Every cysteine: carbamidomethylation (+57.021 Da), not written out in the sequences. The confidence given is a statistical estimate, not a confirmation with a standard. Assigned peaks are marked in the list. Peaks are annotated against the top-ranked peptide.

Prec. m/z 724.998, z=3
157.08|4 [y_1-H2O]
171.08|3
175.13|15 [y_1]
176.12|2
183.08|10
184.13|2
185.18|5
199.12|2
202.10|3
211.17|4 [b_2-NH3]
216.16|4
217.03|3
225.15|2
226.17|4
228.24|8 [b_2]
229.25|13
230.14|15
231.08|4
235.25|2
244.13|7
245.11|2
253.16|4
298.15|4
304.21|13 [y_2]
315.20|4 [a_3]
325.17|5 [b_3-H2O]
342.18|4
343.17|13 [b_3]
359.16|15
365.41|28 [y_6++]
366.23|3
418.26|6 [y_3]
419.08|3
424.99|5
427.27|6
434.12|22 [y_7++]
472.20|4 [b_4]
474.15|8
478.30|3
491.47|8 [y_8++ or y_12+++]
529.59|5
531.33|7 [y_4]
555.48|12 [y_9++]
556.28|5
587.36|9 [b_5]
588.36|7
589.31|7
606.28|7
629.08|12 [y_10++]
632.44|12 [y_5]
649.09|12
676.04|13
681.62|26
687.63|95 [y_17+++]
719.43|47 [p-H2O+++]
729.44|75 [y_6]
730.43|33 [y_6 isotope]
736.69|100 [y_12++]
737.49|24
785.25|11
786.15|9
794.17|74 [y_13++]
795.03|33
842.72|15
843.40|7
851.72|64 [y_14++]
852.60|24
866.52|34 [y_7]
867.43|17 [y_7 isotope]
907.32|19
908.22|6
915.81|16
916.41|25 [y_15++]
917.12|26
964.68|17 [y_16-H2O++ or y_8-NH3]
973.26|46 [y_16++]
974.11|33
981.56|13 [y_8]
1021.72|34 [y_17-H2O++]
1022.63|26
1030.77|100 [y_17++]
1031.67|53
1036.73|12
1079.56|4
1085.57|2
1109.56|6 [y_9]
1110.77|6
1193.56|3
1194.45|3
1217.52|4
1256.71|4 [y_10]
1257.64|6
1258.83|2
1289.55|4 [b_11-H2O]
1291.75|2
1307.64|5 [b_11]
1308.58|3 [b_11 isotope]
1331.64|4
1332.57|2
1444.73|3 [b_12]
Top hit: INN[Deamidated]EDN[Deamidated]SQFKDHPTLNER
ID confidence: long shot, 30%
Next best: IN[Deamidated]NEDN[Deamidated]SQFKDHPTLNER (long shot, 25%); INN[Deamidated]EDNSQ[Deamidated]FKDHPTLNER (long shot, 20%); IN[Deamidated]NEDNSQ[Deamidated]FKDHPTLNER (long shot, 15%)
Protein: Serine/threonine-protein kinase tousled-like 1 (TLK1, Q9UKI8)
Observed mass: 2171.972 Da

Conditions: This one is from Homo sapiens. Recorded for this sample: strain: HEK293T; material: cells; treatment: tandem affinity purification with SFB-TLK1 bait; extract: streptavidin and S-protein affinity purified complexes. Peptides were generated by digestion with trypsin. Recorded on Orbitrap Fusion Lumos. Low-resolution MS/MS; allow 0.5 m/z on fragment masses.